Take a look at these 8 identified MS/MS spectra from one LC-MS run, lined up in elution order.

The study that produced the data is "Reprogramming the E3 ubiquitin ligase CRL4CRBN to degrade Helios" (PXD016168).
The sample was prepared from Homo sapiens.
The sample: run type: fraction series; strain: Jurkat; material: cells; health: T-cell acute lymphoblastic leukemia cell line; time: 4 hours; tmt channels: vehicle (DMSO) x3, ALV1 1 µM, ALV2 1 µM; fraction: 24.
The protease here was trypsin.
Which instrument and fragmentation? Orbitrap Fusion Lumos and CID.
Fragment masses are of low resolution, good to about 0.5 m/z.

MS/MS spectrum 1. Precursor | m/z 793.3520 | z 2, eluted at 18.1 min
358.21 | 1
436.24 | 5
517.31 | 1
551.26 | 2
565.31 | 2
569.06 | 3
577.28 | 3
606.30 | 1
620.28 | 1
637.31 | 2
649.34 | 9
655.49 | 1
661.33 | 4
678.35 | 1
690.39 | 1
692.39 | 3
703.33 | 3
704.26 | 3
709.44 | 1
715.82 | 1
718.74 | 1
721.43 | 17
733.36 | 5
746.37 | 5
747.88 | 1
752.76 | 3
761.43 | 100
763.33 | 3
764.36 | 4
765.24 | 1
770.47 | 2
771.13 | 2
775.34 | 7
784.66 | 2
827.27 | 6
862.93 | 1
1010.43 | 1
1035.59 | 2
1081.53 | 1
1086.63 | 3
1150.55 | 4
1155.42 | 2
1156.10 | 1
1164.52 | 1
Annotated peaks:
436.24: y3 +C(+57.02)TR
551.26: y4 +D
1150.55: b8
Likeliest peptide: (+229.16)-QM(+15.99)AGC(+57.02)LEDC(+57.02)TR - 90%
Formula: C58[13C]4H105N18[15N]O23S3 | Error: -0.2 ppm | Backbone bonds with an ion: 2 of 10 | Protein match: DNA-directed RNA polymerase, mitochondrial (POLRMT, O00411) | Location: 170-180 | Order not fixed by the main ion series: Q1-E7, C9-R11

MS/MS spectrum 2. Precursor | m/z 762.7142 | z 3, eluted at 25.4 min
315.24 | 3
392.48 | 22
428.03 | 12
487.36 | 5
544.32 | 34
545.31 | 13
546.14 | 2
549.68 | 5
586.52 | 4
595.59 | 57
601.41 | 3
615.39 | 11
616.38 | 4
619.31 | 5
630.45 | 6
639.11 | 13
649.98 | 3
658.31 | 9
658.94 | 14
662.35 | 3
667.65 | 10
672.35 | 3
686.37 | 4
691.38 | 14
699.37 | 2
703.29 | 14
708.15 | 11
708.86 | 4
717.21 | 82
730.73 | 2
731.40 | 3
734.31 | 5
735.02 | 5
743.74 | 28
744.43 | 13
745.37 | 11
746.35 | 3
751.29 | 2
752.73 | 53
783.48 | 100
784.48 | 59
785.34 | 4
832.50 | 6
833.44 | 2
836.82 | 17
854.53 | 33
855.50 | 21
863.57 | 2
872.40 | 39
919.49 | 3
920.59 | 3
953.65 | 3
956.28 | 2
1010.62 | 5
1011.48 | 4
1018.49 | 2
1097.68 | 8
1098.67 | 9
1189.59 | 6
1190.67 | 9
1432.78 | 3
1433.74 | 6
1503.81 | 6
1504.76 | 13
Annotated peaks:
615.39: y7
686.37: y8 +A
783.48: y9 +P
392.48: y9^2+
854.53: y10 +A
428.03: y10^2+
953.65: y11 +V
1010.62: y12 +G
1097.68: y13 +S
487.36: b3 +(+229.16)-GAE
601.41: b5 +GG
832.50: b8 +GSS
919.49: b9 +S
1189.59: b12 +GNV
595.59: b12^2+
639.11: b13^2+ +S
667.65: b14^2+ +G
1432.78: b15 +V
717.21: b15^2+
1503.81: b16 +A
752.73: b16^2+
836.82: b18^2+ +PA
708.15: b15-H2O^2+
544.32: y6 or b4
658.31: b6 or b14-H2O^2+
872.40: y21^2+ or b19^2+
616.38: y7 M+1
784.48: y9 M+1
833.44: b8 M+1
855.50: y10 M+1
1011.48: y12 M+1
Likeliest peptide: (+229.16)-GAEGGGSSSGNVSGVAPAAPAGGSR - 99%
Formula: C89[13C]4H153N30[15N]O36 | Error: +0.4 ppm | Backbone bonds with an ion: 11 of 24 | Protein match: Protein cramped-like (CRAMP1, Q96RY5) | Location: 116-140 | Order not fixed by the main ion series: G1-E3, G6-S8, G10-V12, A19-R25

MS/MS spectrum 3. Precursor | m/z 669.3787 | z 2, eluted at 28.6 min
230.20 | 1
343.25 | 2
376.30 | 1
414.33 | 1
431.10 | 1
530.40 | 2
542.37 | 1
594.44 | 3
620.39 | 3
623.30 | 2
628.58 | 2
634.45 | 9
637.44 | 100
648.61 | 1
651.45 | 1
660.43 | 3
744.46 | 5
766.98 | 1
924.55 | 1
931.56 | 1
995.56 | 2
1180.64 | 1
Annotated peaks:
376.30: y1 +K(+229.16)
594.44: y3 +M(+15.99)A
343.25: b1 +(+229.16)-L
414.33: b2 +A
542.37: b3 +Q
744.46: b5 +SD
660.43: precursor-H2O^2+
Likeliest peptide: (+229.16)-LAQSDM(+15.99)AK(+229.16) - 90%
Formula: C51[13C]8H102N12[15N]2O18S | Error: +0.2 ppm | Backbone bonds with an ion: 5 of 7 | Protein match: Nuclear pore complex protein Nup98-Nup96 (NUP98, P52948) | Location: 1742-1749 | Order not fixed by the main ion series: S4-D5, M6-A7

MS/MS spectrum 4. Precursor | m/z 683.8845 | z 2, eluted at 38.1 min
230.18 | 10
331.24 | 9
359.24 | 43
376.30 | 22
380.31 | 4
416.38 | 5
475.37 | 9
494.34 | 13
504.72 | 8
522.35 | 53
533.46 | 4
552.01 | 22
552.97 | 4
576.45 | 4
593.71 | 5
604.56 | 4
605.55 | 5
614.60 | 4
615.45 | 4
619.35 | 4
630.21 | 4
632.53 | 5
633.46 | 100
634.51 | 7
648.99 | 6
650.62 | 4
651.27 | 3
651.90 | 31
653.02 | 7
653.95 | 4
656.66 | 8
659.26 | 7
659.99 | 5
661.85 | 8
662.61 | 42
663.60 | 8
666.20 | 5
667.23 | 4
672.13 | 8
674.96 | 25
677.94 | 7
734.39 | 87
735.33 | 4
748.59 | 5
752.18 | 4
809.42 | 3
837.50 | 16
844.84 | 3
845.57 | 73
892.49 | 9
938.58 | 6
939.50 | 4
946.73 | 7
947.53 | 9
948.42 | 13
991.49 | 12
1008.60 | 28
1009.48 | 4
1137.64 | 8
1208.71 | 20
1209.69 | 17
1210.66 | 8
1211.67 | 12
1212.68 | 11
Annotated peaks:
376.30: y1 +K(+229.16)
475.37: y2 +V
576.45: y3 +T
633.46: y4 +G
748.59: y5 +D
845.57: y6 +P
1008.60: y7 +Y
359.24: b1 +(+229.16)-E
522.35: b2 +Y
619.35: b3 +P
734.39: b4 +D
892.49: b6 +GT
991.49: b7 +V
615.45: y4-H2O
331.24: a1
494.34: a2
674.96: precursor-H2O^2+
634.51: y4 M+1
735.33: b4 M+1
1009.48: y7 M+1
Likeliest peptide: (+229.16)-EYPDGTVK(+229.16) - 99%
Formula: C56[13C]8H101N11[15N]2O19 | Error: -0.1 ppm | Backbone bonds with an ion: 7 of 7 | Protein match: Centrosomal P4.1-associated protein (CPAP, Q9HC77) | Location: 1299-1306 | Order not fixed by the main ion series: none

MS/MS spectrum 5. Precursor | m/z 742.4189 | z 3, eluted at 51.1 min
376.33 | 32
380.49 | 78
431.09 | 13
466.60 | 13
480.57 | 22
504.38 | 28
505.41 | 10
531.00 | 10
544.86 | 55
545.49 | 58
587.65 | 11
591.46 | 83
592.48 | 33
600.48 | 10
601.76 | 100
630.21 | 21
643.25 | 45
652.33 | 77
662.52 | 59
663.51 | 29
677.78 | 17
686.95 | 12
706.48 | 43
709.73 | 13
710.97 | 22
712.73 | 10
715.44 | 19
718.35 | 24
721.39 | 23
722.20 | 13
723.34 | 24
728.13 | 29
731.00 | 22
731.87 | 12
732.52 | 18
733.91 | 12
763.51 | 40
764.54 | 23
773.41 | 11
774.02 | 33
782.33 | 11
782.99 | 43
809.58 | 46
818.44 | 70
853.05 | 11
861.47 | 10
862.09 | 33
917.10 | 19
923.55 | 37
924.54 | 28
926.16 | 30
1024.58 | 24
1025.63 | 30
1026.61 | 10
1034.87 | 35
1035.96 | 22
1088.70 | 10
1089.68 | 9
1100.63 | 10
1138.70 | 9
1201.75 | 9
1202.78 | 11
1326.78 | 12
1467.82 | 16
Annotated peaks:
376.33: y1 +K(+229.16)
504.38: y2 +Q
591.46: y3 +S
662.52: y4 +A
763.51: y5 +T
923.55: y6 +C(+57.02)
1024.58: y7 +T
733.91: y11^2+
380.49: b3^2+ +(+229.16)-K(+229.16)GD
431.09: b4^2+ +T
480.57: b5^2+ +V
1088.70: b6 +E
544.86: b6^2+
1201.75: b7 +L
601.76: b7^2+
652.33: b8^2+ +T
818.44: b11^2+ +C(+57.02)TA
861.47: b12^2+ +S
505.41: y2 M+1
592.48: y3 M+1
663.51: y4 M+1
764.54: y5 M+1
924.54: y6 M+1
Likeliest peptide: (+229.16)-K(+229.16)GDTVELTC(+57.02)TASQK(+229.16) - 99%
Formula: C86[13C]12H168N21[15N]3O31S | Error: +0.3 ppm | Backbone bonds with an ion: 11 of 13 | Protein match: T-cell surface glycoprotein CD4 (CD4, P01730) | Location: 33-46 | Order not fixed by the main ion series: K1-D3

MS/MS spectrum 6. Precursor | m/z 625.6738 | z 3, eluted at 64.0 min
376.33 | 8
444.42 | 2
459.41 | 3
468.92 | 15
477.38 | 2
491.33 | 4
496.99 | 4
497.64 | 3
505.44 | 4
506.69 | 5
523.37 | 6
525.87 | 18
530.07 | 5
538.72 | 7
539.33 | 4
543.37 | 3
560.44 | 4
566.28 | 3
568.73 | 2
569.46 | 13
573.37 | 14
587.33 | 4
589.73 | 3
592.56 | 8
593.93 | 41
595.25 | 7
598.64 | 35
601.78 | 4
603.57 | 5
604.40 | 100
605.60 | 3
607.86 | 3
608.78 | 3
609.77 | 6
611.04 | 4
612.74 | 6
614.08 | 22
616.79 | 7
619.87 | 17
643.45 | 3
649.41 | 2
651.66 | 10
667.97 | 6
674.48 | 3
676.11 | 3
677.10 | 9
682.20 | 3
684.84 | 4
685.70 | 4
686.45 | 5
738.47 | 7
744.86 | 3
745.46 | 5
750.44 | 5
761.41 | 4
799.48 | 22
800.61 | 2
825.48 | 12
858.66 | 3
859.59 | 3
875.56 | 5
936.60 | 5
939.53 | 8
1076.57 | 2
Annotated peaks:
376.33: y1 +K(+229.16)
523.37: y2 +M(+15.99)
738.47: y4 +SQ
825.48: y5 +S
939.53: y6 +N
1076.57: y7 +H
573.37: b3 +(+229.16)-DLD
686.45: b4 +I
799.48: b5 +L
936.60: b6 +H
468.92: b6^2+
525.87: b7^2+ +N
569.46: b8^2+ +S
677.10: b10^2+ +SQ
750.44: b11^2+ +M(+15.99)
651.66: y9^2+ or y3
619.87: precursor-H2O^3+
800.61: b5 M+1
Likeliest peptide: (+229.16)-DLDILHNSSQM(+15.99)K(+229.16) - 99%
Formula: C74[13C]8H137N19[15N]2O26S | Error: +1.2 ppm | Backbone bonds with an ion: 8 of 11 | Protein match: Centromere protein Q (CENPQ, Q7L2Z9) | Location: 241-252 | Order not fixed by the main ion series: D1-D3, S9-Q10

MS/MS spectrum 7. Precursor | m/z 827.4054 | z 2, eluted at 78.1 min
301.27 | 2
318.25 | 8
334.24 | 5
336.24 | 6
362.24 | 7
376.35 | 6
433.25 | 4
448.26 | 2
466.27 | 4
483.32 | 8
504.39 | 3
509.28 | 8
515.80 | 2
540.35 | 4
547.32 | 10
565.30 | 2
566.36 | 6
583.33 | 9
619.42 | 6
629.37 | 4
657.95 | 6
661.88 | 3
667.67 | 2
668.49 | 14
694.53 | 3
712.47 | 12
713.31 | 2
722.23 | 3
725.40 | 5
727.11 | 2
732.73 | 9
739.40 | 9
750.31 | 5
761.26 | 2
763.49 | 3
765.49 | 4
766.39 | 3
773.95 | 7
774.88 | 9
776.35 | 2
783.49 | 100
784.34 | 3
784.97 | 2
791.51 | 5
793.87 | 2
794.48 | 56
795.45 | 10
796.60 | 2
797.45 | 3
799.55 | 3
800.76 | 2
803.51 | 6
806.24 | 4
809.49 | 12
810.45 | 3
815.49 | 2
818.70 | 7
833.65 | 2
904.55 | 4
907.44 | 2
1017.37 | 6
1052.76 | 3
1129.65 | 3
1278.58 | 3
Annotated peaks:
376.35: y1 +K(+229.16)
504.39: y3 +GA
619.42: y4 +D
833.65: y6 +TL
668.49: y11^2+
750.31: b6
1278.58: b12
815.49: y6-H2O
803.51: b7-H2O
1017.37: b9-H2O
732.73: y5 or y12^2+
Likeliest peptide: (+42.01)-M(+15.99)EPGNYATLDGAK(+229.16) - 90%
Formula: C68[13C]4H113N16[15N]O25S | Error: +2.6 ppm | Backbone bonds with an ion: 6 of 12 | Protein match: Homeobox protein Hox-B13 (HOXB13, Q92826) | Location: 1-13 | Order not fixed by the main ion series: M1-E2, P3-Y6, T8-L9, G11-A12

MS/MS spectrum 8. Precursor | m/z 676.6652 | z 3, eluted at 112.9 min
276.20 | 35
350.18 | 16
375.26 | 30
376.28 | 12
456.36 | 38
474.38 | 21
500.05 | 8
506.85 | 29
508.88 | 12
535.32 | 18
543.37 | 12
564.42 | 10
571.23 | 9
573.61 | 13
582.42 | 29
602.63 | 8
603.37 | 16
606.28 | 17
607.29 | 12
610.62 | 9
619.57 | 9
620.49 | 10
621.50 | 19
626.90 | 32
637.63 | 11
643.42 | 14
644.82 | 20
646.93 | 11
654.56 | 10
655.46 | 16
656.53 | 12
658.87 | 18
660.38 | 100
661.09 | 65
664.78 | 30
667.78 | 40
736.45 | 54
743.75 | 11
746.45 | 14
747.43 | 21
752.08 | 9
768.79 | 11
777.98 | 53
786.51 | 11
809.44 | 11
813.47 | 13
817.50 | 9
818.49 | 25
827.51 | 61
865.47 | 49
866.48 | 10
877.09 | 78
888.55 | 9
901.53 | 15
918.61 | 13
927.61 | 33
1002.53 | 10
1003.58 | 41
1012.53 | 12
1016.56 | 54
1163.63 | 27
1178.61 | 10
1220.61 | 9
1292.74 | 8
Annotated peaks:
276.20: y2 +TR
375.26: y3 +V
474.38: y4 +V
621.50: y5 +M(+15.99)
736.45: y6 +D
865.47: y7 +E
1012.53: y8 +F
506.85: y8^2+
564.42: y9^2+ +D
456.36: b2 +(+229.16)-LI
543.37: b3 +S
786.51: b5 +EN
901.53: b6 +D
1016.56: b7 +D
508.88: b7^2+
1163.63: b8 +F
582.42: b8^2+
1292.74: b9 +E
646.93: b9^2+
777.98: b11^2+ +DM(+15.99)
827.51: b12^2+ +V
877.09: b13^2+ +V
927.61: b14^2+ +T
603.37: y5-H2O
500.05: b7-H2O^2+
818.49: b12-H2O^2+
918.61: b14-H2O^2+
866.48: y7 M+1
Likeliest peptide: (+229.16)-LISENDDFEDM(+15.99)VVTR - 99%
Formula: C83[13C]4H139N20[15N]O32S | Error: +0.9 ppm | Backbone bonds with an ion: 12 of 14 | Protein match: Actin-related protein 6 (ACTR6, Q9GZN1) | Location: 365-379 | Order not fixed by the main ion series: L1-I2, E4-N5